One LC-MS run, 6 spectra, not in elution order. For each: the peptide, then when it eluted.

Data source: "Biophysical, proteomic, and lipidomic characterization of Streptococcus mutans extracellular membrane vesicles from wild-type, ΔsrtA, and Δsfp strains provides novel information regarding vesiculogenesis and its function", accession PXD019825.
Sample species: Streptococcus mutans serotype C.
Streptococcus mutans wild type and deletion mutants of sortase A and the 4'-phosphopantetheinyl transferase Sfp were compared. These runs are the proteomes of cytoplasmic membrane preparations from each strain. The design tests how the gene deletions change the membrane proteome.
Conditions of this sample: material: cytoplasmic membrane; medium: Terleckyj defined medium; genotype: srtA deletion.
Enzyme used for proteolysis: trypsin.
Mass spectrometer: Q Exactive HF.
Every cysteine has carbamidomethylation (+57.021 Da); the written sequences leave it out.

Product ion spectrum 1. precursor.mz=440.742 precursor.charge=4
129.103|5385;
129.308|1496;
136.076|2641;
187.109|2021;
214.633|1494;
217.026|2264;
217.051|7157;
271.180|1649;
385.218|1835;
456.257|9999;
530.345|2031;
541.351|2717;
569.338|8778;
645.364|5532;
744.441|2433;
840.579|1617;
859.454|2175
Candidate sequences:
* VREALANFDVDNLRK 0.99
Annotated peaks:
129.103|5385 = y1-H2O;
129.308|1496 = ?;
136.076|2641 = ?;
187.109|2021 = ?;
214.633|1494 = ?;
217.026|2264 = ?;
217.051|7157 = ?;
271.180|1649 = ?;
385.218|1835 = b3;
456.257|9999 = b4;
530.345|2031 = y4;
541.351|2717 = ?;
569.338|8778 = b5;
645.364|5532 = y5;
744.441|2433 = y6;
840.579|1617 = ?;
859.454|2175 = y7
Elution time: 49.4 minutes

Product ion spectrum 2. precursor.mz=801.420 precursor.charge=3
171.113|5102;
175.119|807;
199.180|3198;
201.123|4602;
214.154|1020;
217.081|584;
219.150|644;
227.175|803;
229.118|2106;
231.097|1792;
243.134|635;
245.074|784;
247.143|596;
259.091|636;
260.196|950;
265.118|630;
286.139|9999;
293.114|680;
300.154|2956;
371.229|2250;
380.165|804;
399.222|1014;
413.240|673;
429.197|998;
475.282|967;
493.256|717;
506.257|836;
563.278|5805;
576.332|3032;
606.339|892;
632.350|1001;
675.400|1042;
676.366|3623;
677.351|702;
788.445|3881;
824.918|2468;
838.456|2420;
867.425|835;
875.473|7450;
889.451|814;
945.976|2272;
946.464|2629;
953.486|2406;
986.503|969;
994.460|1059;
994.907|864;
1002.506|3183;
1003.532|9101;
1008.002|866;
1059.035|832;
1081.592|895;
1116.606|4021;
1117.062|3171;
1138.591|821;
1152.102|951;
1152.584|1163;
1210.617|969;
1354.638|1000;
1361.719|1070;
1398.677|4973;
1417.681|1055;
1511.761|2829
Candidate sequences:
* VADILNQHLGMEKDYVTSQLK 0.99
Annotated peaks:
171.113|5102 = b2;
175.119|807 = ?;
199.180|3198 = ?;
201.123|4602 = ?;
214.154|1020 = ?;
217.081|584 = ?;
219.150|644 = ?;
227.175|803 = ?;
229.118|2106 = ?;
231.097|1792 = ?;
243.134|635 = ?;
245.074|784 = ?;
247.143|596 = ?;
259.091|636 = ?;
260.196|950 = y2;
265.118|630 = ?;
286.139|9999 = b3;
293.114|680 = ?;
300.154|2956 = internal ADI;
371.229|2250 = y3-NH3;
380.165|804 = internal NQH;
399.222|1014 = b4;
413.240|673 = internal ADIL;
429.197|998 = ?;
475.282|967 = y4;
493.256|717 = ?;
506.257|836 = internal KDYV;
563.278|5805 = ?;
576.332|3032 = y5;
606.339|892 = ?;
632.350|1001 = ?;
675.400|1042 = y6;
676.366|3623 = ?;
677.351|702 = ?;
788.445|3881 = ?;
824.918|2468 = y14++;
838.456|2420 = y7;
867.425|835 = ?;
875.473|7450 = ?;
889.451|814 = ?;
945.976|2272 = y16++;
946.464|2629 = ?;
953.486|2406 = y8;
986.503|969 = ?;
994.460|1059 = ?;
994.907|864 = ?;
1002.506|3183 = y17++;
1003.532|9101 = ?;
1008.002|866 = b18++;
1059.035|832 = y18++;
1081.592|895 = y9;
1116.606|4021 = ?;
1117.062|3171 = ?;
1138.591|821 = ?;
1152.102|951 = y20++;
1152.584|1163 = ?;
1210.617|969 = y10;
1354.638|1000 = ?;
1361.719|1070 = ?;
1398.677|4973 = y12;
1417.681|1055 = ?;
1511.761|2829 = y13
Another precursor seems to contribute: ANGDELQSGVNMLVR (2+), giving y1 175.119, y5 632.350, y7 788.445, y8 875.473, y9 1003.532
Elution time: 72.3 minutes

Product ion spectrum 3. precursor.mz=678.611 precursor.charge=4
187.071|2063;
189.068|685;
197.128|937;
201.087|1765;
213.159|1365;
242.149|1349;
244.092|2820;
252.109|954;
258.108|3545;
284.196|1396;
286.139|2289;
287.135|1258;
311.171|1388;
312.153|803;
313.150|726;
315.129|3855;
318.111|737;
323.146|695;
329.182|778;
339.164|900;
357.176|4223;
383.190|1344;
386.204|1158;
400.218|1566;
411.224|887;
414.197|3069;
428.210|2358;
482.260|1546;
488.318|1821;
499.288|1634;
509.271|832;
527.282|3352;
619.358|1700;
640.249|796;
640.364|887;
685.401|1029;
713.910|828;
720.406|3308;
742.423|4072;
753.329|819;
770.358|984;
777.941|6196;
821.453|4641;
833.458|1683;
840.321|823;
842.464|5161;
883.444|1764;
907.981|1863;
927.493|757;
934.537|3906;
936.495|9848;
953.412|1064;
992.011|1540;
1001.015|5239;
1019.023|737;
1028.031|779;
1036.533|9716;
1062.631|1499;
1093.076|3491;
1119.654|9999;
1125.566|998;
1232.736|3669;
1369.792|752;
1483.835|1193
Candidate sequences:
* LGADAVIAEGMEAGGHIGKLTTMTLVR 0.99
Annotated peaks:
187.071|2063 = internal AD;
189.068|685 = internal GM;
197.128|937 = ?;
201.087|1765 = internal AE;
213.159|1365 = internal VI;
242.149|1349 = b3;
244.092|2820 = internal GAD;
252.109|954 = internal GGH;
258.108|3545 = internal ADA;
284.196|1396 = internal AVI;
286.139|2289 = internal DAV;
287.135|1258 = ?;
311.171|1388 = ?;
312.153|803 = ?;
313.150|726 = ?;
315.129|3855 = internal GADA;
318.111|737 = internal EGM;
323.146|695 = internal AGGH;
329.182|778 = a4;
339.164|900 = b4-H2O;
357.176|4223 = b4;
383.190|1344 = ?;
386.204|1158 = ?;
400.218|1566 = a5;
411.224|887 = ?;
414.197|3069 = ?;
428.210|2358 = b5;
482.260|1546 = ?;
488.318|1821 = y4;
499.288|1634 = a6;
509.271|832 = b6-H2O;
527.282|3352 = b6;
619.358|1700 = y5;
640.249|796 = ?;
640.364|887 = b7;
685.401|1029 = y12++;
713.910|828 = y13++;
720.406|3308 = y6;
742.423|4072 = y14++;
753.329|819 = ?;
770.358|984 = ?;
777.941|6196 = y15++;
821.453|4641 = y7;
833.458|1683 = y16-H2O++;
840.321|823 = ?;
842.464|5161 = y16++;
883.444|1764 = ?;
907.981|1863 = y17++;
927.493|757 = y18-H2O++;
934.537|3906 = y8;
936.495|9848 = y18++;
953.412|1064 = ?;
992.011|1540 = y19-H2O++;
1001.015|5239 = y19++;
1019.023|737 = ?;
1028.031|779 = ?;
1036.533|9716 = y20++;
1062.631|1499 = y9;
1093.076|3491 = y21++;
1119.654|9999 = y10;
1125.566|998 = ?;
1232.736|3669 = y11;
1369.792|752 = y12;
1483.835|1193 = y14
Elution time: 104.1 minutes

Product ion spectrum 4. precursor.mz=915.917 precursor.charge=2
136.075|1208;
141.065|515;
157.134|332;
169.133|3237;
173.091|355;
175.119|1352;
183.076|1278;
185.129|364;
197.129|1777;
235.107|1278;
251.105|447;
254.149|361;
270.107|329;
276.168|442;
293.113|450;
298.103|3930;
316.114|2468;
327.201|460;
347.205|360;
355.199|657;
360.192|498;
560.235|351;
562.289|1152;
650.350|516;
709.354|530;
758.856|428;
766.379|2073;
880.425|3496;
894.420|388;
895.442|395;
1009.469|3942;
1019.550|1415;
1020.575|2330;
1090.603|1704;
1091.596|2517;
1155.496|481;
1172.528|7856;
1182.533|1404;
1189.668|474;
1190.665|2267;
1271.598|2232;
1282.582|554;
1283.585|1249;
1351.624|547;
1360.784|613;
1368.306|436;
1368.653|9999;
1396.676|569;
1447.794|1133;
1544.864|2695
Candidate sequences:
* EADFPVYENGFSQATR 0.99
Annotated peaks:
136.075|1208 = immonium Y;
141.065|515 = ?;
157.134|332 = ?;
169.133|3237 = internal PV-CO;
173.091|355 = a2;
175.119|1352 = y1;
183.076|1278 = b2-H2O;
185.129|364 = ?;
197.129|1777 = internal PV;
235.107|1278 = internal FS;
251.105|447 = ?;
254.149|361 = ?;
270.107|329 = ?;
276.168|442 = y2;
293.113|450 = internal YE;
298.103|3930 = b3-H2O;
316.114|2468 = b3;
327.201|460 = ?;
347.205|360 = y3;
355.199|657 = ?;
360.192|498 = internal PVY;
560.235|351 = b5;
562.289|1152 = y5;
650.350|516 = ?;
709.354|530 = y6;
758.856|428 = ?;
766.379|2073 = y7;
880.425|3496 = y8;
894.420|388 = ?;
895.442|395 = ?;
1009.469|3942 = y9;
1019.550|1415 = ?;
1020.575|2330 = ?;
1090.603|1704 = ?;
1091.596|2517 = ?;
1155.496|481 = y10-NH3;
1172.528|7856 = y10;
1182.533|1404 = ?;
1189.668|474 = ?;
1190.665|2267 = ?;
1271.598|2232 = y11;
1282.582|554 = ?;
1283.585|1249 = ?;
1351.624|547 = y12-NH3;
1360.784|613 = ?;
1368.306|436 = ?;
1368.653|9999 = y12;
1396.676|569 = ?;
1447.794|1133 = ?;
1544.864|2695 = ?
Elution time: 72.8 minutes

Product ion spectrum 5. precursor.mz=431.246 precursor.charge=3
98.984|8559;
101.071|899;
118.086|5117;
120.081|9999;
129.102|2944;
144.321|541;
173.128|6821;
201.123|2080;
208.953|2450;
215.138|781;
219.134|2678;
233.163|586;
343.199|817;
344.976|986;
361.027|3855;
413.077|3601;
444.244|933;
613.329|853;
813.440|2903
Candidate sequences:
* SLKDLQQFLTV 0.99
Annotated peaks:
98.984|8559 = ?;
101.071|899 = immonium Q;
118.086|5117 = y1;
120.081|9999 = immonium F;
129.102|2944 = ?;
144.321|541 = ?;
173.128|6821 = a2;
201.123|2080 = b2;
208.953|2450 = ?;
215.138|781 = internal LT;
219.134|2678 = y2;
233.163|586 = ?;
343.199|817 = b6++;
344.976|986 = ?;
361.027|3855 = ?;
413.077|3601 = ?;
444.244|933 = b4;
613.329|853 = ?;
813.440|2903 = b7
Elution time: 104.4 minutes

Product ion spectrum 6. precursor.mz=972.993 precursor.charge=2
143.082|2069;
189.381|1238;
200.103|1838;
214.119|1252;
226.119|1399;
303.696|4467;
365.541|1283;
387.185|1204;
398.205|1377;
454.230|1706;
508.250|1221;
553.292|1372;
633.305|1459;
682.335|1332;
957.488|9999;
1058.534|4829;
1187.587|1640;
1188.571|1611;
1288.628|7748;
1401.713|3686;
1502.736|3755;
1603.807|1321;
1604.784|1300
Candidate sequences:
* AAAQTTLTETPQVEVEEK 0.99
Annotated peaks:
143.082|2069 = b2;
189.381|1238 = ?;
200.103|1838 = internal AQ;
214.119|1252 = b3;
226.119|1399 = internal PQ;
303.696|4467 = ?;
365.541|1283 = ?;
387.185|1204 = y3-H2O;
398.205|1377 = ?;
454.230|1706 = internal PQVE;
508.250|1221 = ?;
553.292|1372 = ?;
633.305|1459 = y5;
682.335|1332 = ?;
957.488|9999 = y8;
1058.534|4829 = y9;
1187.587|1640 = y10;
1188.571|1611 = ?;
1288.628|7748 = y11;
1401.713|3686 = y12;
1502.736|3755 = ?;
1603.807|1321 = y14;
1604.784|1300 = ?
Elution time: 50.4 minutes